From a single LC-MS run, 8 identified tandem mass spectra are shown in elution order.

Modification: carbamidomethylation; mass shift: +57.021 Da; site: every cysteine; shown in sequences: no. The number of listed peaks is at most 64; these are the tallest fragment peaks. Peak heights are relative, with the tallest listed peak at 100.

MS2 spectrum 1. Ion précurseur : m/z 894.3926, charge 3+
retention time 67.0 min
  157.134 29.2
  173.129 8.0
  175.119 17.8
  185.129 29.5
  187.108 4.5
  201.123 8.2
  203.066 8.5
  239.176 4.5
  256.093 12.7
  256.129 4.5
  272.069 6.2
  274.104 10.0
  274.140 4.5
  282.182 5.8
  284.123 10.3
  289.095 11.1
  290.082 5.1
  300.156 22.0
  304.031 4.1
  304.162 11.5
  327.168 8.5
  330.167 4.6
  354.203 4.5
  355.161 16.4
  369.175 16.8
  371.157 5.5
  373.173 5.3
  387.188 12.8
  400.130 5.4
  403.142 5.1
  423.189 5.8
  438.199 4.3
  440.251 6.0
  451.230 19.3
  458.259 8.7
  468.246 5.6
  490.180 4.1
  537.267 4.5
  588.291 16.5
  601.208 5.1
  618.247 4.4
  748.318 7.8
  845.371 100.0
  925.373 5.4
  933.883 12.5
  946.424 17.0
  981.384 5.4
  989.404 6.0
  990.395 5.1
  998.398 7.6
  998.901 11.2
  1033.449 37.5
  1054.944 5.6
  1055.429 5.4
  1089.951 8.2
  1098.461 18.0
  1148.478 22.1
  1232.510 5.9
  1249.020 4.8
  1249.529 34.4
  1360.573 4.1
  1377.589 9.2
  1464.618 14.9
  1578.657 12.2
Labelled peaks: 157.134 = a2 | 173.129 = internal SL-CO | 175.119 = y1 | 185.129 = b2 | 187.108 = internal SV | 201.123 = internal SL | 203.066 = internal DS | 256.093 = internal ADS-H2O | 256.129 = internal SVS-H2O | 272.069 = internal EC-H2O | 274.104 = internal ADS | 274.140 = internal SVS | 289.095 = internal CQ | 290.082 = internal EC | 300.156 = b3 | 304.162 = y2 | 330.167 = internal SLE | 369.175 = b4-H2O | 373.173 = internal ADSV | 387.188 = b4 | 403.142 = internal CQN | 423.189 = y6++ | 451.230 = y3 | 468.246 = b5-H2O | 588.291 = y4 | 748.318 = y5 | 845.371 = y6 | 925.373 = y15-NH3++ | 933.883 = y15++ | 946.424 = y7 | 989.404 = y16-H2O++ | 998.398 = y16++ | 998.901 = y16++ 13C | 1033.449 = y8 | 1054.944 = y17++ | 1089.951 = y18-NH3++ | 1098.461 = y18++ | 1148.478 = y9 | 1232.510 = y10-NH3 | 1249.020 = y21++ | 1249.529 = y10 | 1360.573 = y11-NH3 | 1377.589 = y11 | 1464.618 = y12 | 1578.657 = y13
Proposed peptide: IADSVSLECQNSQTDSTPCHFER
Conf.: high
Modified residues: only the fixed ones | Formula: C108H169N33O43S2 | Calculated mass: 2680.1493 Da

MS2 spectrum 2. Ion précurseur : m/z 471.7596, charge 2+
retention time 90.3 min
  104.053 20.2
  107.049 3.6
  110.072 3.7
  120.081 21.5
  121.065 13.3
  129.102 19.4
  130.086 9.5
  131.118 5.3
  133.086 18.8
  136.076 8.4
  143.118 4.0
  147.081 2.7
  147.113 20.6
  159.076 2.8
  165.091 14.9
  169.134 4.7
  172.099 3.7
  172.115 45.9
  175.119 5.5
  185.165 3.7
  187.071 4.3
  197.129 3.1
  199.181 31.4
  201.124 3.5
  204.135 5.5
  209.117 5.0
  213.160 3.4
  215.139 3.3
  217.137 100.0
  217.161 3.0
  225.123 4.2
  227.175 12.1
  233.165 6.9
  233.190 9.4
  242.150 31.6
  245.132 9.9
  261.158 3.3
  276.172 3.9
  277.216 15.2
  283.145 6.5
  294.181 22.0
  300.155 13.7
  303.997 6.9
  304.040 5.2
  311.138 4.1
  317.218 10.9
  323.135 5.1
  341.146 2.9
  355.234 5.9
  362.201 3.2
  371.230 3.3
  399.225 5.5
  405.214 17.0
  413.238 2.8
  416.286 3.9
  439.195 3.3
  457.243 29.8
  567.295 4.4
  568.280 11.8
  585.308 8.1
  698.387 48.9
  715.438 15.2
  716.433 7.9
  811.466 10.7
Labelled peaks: 104.053 = immonium M | 120.081 = immonium F | 129.102 = y1-H2O | 130.086 = y1-NH3 | 136.076 = immonium Y | 147.113 = y1 | 199.181 = internal IL-CO | 217.137 = a2 | 227.175 = internal IL | 242.150 = internal LQ | 245.132 = b2 | 276.172 = y2-H2O | 283.145 = internal YF-CO | 294.181 = y2 | 311.138 = internal YF | 355.234 = internal ILQ | 405.214 = internal LQY | 439.195 = internal QYF | 457.243 = y3 | 567.295 = y4-H2O | 568.280 = y4-NH3 | 585.308 = y4 | 698.387 = y5 | 811.466 = y6
Proposed peptide: MILQYFK
Conf.: high
Modified residues: none | Formula: C46H71N9O10S | Calculated mass: 941.5045 Da

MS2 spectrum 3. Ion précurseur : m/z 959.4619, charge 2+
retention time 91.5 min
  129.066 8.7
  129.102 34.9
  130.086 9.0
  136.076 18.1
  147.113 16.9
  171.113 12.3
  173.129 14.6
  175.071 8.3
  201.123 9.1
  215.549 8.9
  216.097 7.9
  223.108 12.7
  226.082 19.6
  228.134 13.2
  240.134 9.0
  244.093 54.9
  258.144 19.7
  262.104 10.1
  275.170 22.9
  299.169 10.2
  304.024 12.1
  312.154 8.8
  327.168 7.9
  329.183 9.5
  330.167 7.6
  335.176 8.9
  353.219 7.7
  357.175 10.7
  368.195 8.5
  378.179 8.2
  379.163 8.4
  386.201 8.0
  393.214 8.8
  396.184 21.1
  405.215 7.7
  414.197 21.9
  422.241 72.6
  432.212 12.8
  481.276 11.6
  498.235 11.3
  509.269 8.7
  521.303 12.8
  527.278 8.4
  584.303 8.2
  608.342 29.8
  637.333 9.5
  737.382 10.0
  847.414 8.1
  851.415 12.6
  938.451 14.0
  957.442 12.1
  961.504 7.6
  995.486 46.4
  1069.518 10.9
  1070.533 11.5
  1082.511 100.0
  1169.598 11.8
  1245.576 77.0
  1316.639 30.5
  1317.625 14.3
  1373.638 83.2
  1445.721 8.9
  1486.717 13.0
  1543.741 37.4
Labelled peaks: 129.066 = internal GA | 129.102 = y1-H2O | 130.086 = y1-NH3 | 136.076 = immonium Y | 147.113 = y1 | 171.113 = internal IG | 175.071 = b2 | 201.123 = y2-NH3 | 228.134 = internal GLG | 244.093 = b3-H2O | 258.144 = y3-NH3 | 262.104 = b3 | 275.170 = y3 | 299.169 = internal GLGA | 357.175 = b4-H2O | 379.163 = internal GAYS | 405.215 = y4-NH3 | 414.197 = b5-H2O | 422.241 = y4 | 432.212 = b5 | 498.235 = y10++ | 521.303 = y5 | 527.278 = b6-H2O | 584.303 = b7-H2O | 608.342 = y6 | 737.382 = y7 | 851.415 = y8 | 938.451 = y9 | 995.486 = y10 | 1082.511 = y11 | 1245.576 = y12 | 1373.638 = y14 | 1486.717 = y15 | 1543.741 = y16
Proposed peptide: SSSIGLGAYSGSNESVFGAK
Conf.: high
Modified residues: none | Formula: C82H128N22O31 | Calculated mass: 1916.9116 Da

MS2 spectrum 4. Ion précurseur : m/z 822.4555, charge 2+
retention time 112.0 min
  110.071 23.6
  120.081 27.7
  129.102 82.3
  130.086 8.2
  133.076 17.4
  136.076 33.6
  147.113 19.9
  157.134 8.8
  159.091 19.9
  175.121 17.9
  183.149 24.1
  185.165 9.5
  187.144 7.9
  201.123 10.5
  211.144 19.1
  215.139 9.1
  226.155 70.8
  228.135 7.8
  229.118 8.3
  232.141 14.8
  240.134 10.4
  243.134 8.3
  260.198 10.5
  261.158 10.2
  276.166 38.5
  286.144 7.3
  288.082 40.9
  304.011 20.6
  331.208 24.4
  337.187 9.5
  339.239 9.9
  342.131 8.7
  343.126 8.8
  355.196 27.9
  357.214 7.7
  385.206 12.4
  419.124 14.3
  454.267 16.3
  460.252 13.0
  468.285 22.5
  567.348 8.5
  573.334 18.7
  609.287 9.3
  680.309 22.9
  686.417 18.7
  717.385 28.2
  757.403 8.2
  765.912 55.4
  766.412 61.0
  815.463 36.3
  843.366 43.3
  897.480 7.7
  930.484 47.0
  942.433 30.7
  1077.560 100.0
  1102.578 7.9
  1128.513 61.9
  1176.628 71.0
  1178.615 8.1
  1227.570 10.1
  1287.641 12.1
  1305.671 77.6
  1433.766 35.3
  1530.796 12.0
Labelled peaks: 120.081 = immonium F | 175.121 = y1 | 183.149 = a2 | 201.123 = internal EV-CO | 211.144 = b2 | 215.139 = internal EI-CO | 226.155 = internal PK | 229.118 = internal EV | 232.141 = y2 | 243.134 = internal EI | 331.208 = y3 | 337.187 = internal PKE-H2O | 339.239 = b3 | 355.196 = internal PKE | 357.214 = internal KEV | 454.267 = internal PKEV | 460.252 = y4 | 468.285 = b4 | 567.348 = b5 | 573.334 = y5 | 686.417 = y6 | 717.385 = y12++ | 757.403 = y13-NH3++ | 765.912 = y13++ | 766.412 = y13++ 13C | 815.463 = y7 | 930.484 = y8 | 1077.560 = y9 | 1176.628 = y10 | 1305.671 = y11 | 1433.766 = y12
Proposed peptide: IPKEVFDEILEVGR
Conf.: high
Modified residues: none | Formula: C75H122N18O23 | Calculated mass: 1642.8930 Da

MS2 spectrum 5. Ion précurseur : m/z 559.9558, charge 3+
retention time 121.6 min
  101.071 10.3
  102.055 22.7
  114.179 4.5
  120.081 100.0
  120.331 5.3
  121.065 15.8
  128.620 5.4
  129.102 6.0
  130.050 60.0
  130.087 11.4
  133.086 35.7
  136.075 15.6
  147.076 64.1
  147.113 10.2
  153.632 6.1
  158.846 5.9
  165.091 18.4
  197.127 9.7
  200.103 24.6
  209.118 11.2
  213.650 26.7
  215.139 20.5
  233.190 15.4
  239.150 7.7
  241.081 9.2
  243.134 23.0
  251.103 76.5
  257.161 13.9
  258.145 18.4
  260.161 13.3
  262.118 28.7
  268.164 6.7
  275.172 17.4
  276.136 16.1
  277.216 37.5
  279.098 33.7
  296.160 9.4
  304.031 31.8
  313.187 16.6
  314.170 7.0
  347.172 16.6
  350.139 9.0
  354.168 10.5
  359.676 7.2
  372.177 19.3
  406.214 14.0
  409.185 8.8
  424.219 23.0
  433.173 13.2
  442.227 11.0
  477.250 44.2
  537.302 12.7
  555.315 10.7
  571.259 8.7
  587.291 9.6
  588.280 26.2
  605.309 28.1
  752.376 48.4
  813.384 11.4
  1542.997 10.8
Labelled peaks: 101.071 = immonium Q | 102.055 = a1 | 120.081 = immonium F | 129.102 = y1-H2O | 130.087 = y1-NH3 | 147.113 = y1 | 215.139 = a2 | 243.134 = b2 | 257.161 = y2-H2O | 258.145 = y2-NH3 | 275.172 = y2 | 296.160 = b3-H2O | 313.187 = internal LAQ | 314.170 = b3 | 347.172 = internal FQA | 354.168 = internal LEE-H2O | 372.177 = internal LEE | 406.214 = y3 | 424.219 = b4-H2O | 442.227 = b4 | 477.250 = y4 | 537.302 = b5-H2O | 555.315 = b5 | 588.280 = y5-NH3 | 605.309 = y5 | 752.376 = y6 | 813.384 = b7
Proposed peptide: ELAQLEEIFQAMQK
Conf.: high
Modified residues: none | Formula: C74H120N18O24S | Calculated mass: 1676.8444 Da

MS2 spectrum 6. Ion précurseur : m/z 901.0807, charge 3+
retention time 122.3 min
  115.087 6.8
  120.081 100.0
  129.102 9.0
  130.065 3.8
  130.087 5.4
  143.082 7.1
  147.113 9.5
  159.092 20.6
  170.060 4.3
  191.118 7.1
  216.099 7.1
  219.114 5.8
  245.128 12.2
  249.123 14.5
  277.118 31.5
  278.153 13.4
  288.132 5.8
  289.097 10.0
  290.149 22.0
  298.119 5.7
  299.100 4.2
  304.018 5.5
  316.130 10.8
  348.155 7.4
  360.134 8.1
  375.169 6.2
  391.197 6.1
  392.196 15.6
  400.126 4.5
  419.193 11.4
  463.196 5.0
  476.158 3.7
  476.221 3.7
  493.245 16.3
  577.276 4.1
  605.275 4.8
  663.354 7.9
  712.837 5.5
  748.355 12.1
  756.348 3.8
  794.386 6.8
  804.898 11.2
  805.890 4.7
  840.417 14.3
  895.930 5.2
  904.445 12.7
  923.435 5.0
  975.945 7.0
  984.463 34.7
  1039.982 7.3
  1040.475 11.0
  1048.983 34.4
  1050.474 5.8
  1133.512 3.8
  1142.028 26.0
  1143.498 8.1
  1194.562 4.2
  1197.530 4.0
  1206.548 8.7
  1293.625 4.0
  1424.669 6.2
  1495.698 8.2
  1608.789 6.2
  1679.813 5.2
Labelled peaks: 115.087 = a2 | 120.081 = immonium F | 129.102 = y1-H2O | 130.087 = y1-NH3 | 143.082 = b2 | 147.113 = y1 | 159.092 = immonium W | 191.118 = internal AF-CO | 216.099 = internal TN | 219.114 = internal AF | 249.123 = internal FE-CO | 277.118 = internal FE | 278.153 = y2 | 288.132 = internal EW-CO | 289.097 = internal CQ | 290.149 = b3 | 298.119 = internal EW-H2O | 316.130 = internal EW | 348.155 = internal AFE | 360.134 = internal CQA | 375.169 = y3-NH3 | 391.197 = a4 | 392.196 = y3 | 419.193 = b4 | 463.196 = internal FEW | 476.158 = internal WEC | 476.221 = y4-NH3 | 493.245 = y4 | 577.276 = a5 | 605.275 = b5 | 663.354 = y6 | 712.837 = y12++ | 748.355 = y13++ | 794.386 = y7 | 804.898 = y14++ | 840.417 = y15++ | 895.930 = y16-NH3++ | 904.445 = y16++ | 923.435 = y8 | 975.945 = y17-NH3++ | 984.463 = y17++ | 1039.982 = y18-H2O++ | 1040.475 = y18-NH3++ | 1048.983 = y18++ | 1133.512 = y19-NH3++ | 1142.028 = y19++ | 1194.562 = y10 | 1197.530 = y20-H2O++ | 1293.625 = y11 | 1424.669 = y12 | 1495.698 = y13 | 1608.789 = y14 | 1679.813 = y15
Proposed peptide: AAFEWECQALAMVRDEMGLTNMK
Conf.: high
Modified residues: only the fixed ones | Formula: C115H181N31O36S4 | Calculated mass: 2700.2168 Da

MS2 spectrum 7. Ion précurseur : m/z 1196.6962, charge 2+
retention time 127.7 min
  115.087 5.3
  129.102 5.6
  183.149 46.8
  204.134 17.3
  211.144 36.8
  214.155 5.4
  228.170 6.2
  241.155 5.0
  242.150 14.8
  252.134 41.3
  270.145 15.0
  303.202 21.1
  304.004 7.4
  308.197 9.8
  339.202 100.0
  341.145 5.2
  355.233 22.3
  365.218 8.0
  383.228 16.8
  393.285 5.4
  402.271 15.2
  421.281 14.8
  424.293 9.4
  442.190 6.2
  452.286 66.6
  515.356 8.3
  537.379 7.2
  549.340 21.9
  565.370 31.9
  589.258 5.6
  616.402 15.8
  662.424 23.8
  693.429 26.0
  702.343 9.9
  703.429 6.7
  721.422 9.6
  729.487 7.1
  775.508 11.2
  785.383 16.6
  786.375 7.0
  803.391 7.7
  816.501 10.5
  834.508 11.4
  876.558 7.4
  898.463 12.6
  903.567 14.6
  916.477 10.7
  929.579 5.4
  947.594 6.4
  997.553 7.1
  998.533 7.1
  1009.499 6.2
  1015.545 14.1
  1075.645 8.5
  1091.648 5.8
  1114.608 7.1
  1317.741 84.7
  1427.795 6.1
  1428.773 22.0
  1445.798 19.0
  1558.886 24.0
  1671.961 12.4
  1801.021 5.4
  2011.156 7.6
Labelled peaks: 129.102 = y1-H2O | 204.134 = y2 | 242.150 = a3 | 252.134 = b3-H2O | 270.145 = b3 | 303.202 = y3 | 308.197 = internal PLP | 339.202 = internal PIQ | 341.145 = internal PEN | 355.233 = a4 | 365.218 = b4-H2O | 383.228 = b4 | 402.271 = y4 | 421.281 = internal PLPI | 442.190 = internal PENT | 452.286 = internal LPIQ | 515.356 = y5 | 549.340 = internal PLPIQ | 565.370 = internal PIQII | 589.258 = internal PENTF | 616.402 = y6 | 662.424 = internal PLPIQI | 693.429 = a7 | 702.343 = internal PENTFL | 721.422 = b7 | 729.487 = y7 | 816.501 = b8-H2O | 834.508 = b8 | 876.558 = y8 | 929.579 = b9-H2O | 947.594 = b9 | 1075.645 = b10 | 1091.648 = y10 | 1317.741 = y12 | 1427.795 = y13-H2O | 1428.773 = y13-NH3 | 1445.798 = y13 | 1558.886 = y14 | 1671.961 = y15
Proposed peptide: ATPLPIQIIQPENTFLTLVVGK
Conf.: high
Modified residues: none | Formula: C112H186N26O31 | Calculated mass: 2391.3777 Da

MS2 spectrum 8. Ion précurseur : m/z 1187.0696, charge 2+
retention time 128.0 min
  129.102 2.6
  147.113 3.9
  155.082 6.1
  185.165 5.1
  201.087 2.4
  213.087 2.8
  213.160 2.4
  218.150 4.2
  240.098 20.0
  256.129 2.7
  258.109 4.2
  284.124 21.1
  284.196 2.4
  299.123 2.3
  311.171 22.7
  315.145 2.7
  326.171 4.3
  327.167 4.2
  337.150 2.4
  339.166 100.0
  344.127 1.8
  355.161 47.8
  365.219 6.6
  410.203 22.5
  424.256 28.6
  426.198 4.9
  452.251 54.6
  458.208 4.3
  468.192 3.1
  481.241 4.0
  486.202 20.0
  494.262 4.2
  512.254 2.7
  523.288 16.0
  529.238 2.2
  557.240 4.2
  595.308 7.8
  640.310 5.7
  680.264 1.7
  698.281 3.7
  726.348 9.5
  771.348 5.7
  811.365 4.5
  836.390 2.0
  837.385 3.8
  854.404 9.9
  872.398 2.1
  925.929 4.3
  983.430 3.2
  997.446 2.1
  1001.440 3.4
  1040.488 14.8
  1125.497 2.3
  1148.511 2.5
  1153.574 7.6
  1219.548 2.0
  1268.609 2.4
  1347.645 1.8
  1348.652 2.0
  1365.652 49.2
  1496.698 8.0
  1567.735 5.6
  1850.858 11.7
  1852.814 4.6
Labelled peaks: 129.102 = y1-H2O | 147.113 = y1 | 155.082 = internal PG | 185.165 = internal VI-CO | 201.087 = internal EA | 213.087 = internal PD | 213.160 = internal VI | 218.150 = y2 | 240.098 = b2 | 258.109 = internal GEA | 284.124 = internal PGE | 284.196 = internal VIA | 311.171 = a3 | 315.145 = internal WQ | 326.171 = internal PDI | 339.166 = b3 | 344.127 = internal MPD | 355.161 = internal APGE | 365.219 = y3 | 424.256 = a4 | 452.251 = b4 | 486.202 = internal PGEAM | 494.262 = y4 | 512.254 = internal PDIW | 523.288 = b5 | 595.308 = y5 | 640.310 = internal PDIWQ | 726.348 = y6 | 771.348 = internal PDIWQM | 836.390 = y7-H2O | 837.385 = y7-NH3 | 854.404 = y7 | 925.929 = y16++ | 1040.488 = y8 | 1153.574 = y9 | 1268.609 = y10 | 1347.645 = y11-H2O | 1348.652 = y11-H2O 13C | 1365.652 = y11 | 1496.698 = y12 | 1567.735 = y13 | 1850.858 = y16
Proposed peptide: (pyro)-QQVIAPGEAMPDIWQMTEFAK
Conf.: high
Modified residues: cyclisation to pyroglutamate on the N-terminus | Formula: C107H161N25O32S2 | Calculated mass: 2372.1181 Da

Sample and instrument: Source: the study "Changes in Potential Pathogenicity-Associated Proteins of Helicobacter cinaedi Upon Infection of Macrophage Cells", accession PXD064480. Sample source (organism): Helicobacter cinaedi CCUG 18818 = ATCC BAA-847. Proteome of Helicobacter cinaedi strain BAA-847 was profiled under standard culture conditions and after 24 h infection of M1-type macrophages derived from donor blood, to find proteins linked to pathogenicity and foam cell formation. Sample conditions: strain: ATCC BAA-847. Digestion enzyme: trypsin. Spectra were acquired on Q Exactive HF.